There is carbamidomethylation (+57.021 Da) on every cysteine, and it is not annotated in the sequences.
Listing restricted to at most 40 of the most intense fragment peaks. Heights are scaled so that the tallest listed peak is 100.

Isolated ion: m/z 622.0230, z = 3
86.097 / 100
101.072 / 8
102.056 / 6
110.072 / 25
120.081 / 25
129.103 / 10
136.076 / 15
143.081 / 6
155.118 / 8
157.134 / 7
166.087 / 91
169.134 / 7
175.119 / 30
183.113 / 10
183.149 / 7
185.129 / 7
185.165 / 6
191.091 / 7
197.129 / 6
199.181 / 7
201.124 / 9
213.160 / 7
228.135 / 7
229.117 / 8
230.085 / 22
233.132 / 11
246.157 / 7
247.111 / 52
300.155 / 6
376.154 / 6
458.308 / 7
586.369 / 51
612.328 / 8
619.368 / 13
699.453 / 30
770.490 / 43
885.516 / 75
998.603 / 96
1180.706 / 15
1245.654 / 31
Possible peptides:
#1 AAPPPVPVRPGSPQPLGAR (low, 60%)
Explained peaks: y1 +R = 175.119; y2 +A = 246.157; b2 +AA = 143.081; b9 = 885.516; L/I immonium = 86.097; Q immonium = 101.072

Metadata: Biological source: Streptomyces rimosus subsp. rimosus. Recorded for this sample: material: cells. Digestion enzyme: trypsin. The measurements were made on Q Exactive HF. Fragment peaks have been charge-reduced to 1+ wherever their charge could be determined.